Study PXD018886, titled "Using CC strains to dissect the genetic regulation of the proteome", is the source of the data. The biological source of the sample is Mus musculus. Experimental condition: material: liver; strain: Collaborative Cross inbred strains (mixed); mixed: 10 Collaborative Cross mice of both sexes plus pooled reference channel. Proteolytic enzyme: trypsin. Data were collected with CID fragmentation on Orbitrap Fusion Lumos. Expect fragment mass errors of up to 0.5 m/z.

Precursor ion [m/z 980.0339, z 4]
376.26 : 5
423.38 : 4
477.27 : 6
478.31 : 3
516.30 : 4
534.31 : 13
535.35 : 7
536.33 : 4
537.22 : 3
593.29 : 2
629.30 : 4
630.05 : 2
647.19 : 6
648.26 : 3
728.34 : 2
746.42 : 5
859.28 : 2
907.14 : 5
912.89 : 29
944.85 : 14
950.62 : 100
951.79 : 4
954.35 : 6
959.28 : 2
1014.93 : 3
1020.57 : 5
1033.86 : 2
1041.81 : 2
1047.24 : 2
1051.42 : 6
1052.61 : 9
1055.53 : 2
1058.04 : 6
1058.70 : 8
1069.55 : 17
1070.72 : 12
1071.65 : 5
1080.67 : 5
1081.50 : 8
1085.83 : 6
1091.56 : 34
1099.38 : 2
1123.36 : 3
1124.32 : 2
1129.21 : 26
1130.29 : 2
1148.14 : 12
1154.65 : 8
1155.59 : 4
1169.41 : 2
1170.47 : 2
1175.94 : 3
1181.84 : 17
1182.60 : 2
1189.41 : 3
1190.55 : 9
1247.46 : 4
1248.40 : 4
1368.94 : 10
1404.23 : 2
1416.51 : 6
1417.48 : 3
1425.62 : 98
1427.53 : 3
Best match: (+229.16)-DAVPTGVLVTNGDYDREQFADNQIPLLVIGTK(+229.16) (90%)
PTMs: a TMT 6/10/11-plex tag on the N-terminus and a TMT 6/10/11-plex tag on K32
Formula: C169[13C]8H284N42[15N]2O55
Explained intensity: 21%
Protein match: Rab-like protein 3 (Rabl3, Q9D4V7)
Organism: Mus musculus
Order taken from the database: D1-V9, T10-Q18, F19-A20, D21-I24, P25-L27
Ions assigned: 376.26 (y1); 477.27 (y2); 516.30 (y3-H2O); 534.31 (y3); 629.30 (y4-H2O); 647.19 (y4); 746.42 (y5); 1052.61 (y8-NH3); 1069.55 (y8); 1070.72 (y8 13C); 1080.67 (b18 2+); 1081.50 (b9); 1129.21 (y29-H2O 3+ or y29-NH3 3+); 1189.41 (b20 2+)